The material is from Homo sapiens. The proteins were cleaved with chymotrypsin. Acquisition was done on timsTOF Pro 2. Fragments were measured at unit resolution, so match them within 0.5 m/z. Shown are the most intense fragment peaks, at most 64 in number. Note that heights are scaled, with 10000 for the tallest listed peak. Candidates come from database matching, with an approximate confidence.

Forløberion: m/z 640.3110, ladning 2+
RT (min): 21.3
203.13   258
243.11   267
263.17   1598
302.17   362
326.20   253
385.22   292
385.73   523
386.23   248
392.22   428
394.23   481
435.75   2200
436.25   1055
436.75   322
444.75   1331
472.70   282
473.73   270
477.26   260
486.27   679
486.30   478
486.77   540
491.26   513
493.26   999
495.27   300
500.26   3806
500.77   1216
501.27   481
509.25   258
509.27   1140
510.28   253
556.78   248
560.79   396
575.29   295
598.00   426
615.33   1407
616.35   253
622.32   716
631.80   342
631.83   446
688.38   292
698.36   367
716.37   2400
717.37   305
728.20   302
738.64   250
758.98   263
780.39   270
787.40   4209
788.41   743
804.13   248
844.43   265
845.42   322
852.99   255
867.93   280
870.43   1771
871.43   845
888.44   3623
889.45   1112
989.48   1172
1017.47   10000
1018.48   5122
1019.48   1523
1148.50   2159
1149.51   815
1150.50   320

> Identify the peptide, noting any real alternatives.
  VRTEETATEML (99%)

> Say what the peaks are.
1017.47 [b(9)], 1018.48 [b(9) isotope], 787.40 [b(7)], 500.26 [b(9)-H2O++], 888.44 [b(8)], 716.37 [b(6)], 435.75 [b(8)-H2O++], 1148.50 [b(10)], 870.43 [b(8)-H2O], 263.17 [y(2)], 615.33 [b(5)], 444.75 [b(8)++], 989.48 [a(9)], 509.27 [b(9)++], 889.45 [b(8) isotope], 493.26 [y(4)], 1149.51 [b(10) isotope], 788.41 [b(7) isotope], 486.27 [b(4)], 392.22 [y(3)], 698.36 [b(6)-H2O], 717.37 [b(6) isotope], 688.38 [a(6)], 616.35 [b(5) isotope]